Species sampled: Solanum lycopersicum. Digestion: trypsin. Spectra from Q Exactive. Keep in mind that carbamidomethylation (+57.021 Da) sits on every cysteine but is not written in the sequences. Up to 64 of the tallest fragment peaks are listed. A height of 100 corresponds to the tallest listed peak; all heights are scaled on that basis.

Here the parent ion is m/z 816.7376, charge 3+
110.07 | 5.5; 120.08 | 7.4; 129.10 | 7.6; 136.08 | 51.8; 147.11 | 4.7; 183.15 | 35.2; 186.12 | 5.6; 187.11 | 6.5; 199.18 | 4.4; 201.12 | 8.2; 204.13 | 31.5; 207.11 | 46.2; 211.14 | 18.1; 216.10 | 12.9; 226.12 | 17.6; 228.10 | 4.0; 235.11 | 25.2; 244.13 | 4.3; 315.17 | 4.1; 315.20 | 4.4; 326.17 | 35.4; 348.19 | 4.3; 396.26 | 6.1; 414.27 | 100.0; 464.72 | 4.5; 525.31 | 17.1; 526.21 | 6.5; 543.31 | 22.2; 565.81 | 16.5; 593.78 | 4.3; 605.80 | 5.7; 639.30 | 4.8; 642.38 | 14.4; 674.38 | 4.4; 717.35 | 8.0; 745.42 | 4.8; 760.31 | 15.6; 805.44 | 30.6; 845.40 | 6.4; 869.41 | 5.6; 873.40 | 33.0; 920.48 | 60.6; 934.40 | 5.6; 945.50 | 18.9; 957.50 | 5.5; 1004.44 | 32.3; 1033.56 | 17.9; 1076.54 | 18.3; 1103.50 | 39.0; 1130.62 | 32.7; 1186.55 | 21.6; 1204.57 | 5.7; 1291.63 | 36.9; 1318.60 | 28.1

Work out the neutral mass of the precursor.
2447.191 Da, which is the difference m/z − 1.00728 multiplied by 3.

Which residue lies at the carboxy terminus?
Lysine [K].

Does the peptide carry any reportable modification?
No modification to report.

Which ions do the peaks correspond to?
immonium H 110.07 | y1-H2O+ 129.10 | immonium Y 136.08 | y1+ 147.11 | int(PL-CO) 183.15 | y2-H2O+ 186.12 | y2-NH3+ 187.11 | int(VT) 201.12 | y2+ 204.13 | a2+ 207.11 | int(PL) 211.14 | int(TN) 216.10 | b2+ 235.11 | int(VTN) 315.17 | int(PLD) 326.17 | b3+ 348.19 | y4-H2O+ 396.26 | y4+ 414.27 | y5-H2O+ 525.31 | int(LDCH) 526.21 | y5+ 543.31 | y10++ 565.81 | b10-H2O++ 593.78 | y6+ 642.38 | int(PLDYVE) 717.35 | b6+ 760.31 | y7+ 805.44 | a7+ 845.40 | b7+ 873.40 | y8+ 920.48 | b8+ 1004.44 | y9+ 1033.56 | b9+ 1103.50 | y10+ 1130.62 | b10-H2O+ 1186.55 | b11+ 1318.60

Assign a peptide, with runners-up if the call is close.
* AYLDCHLMVTNPLDYVEPLGK	99%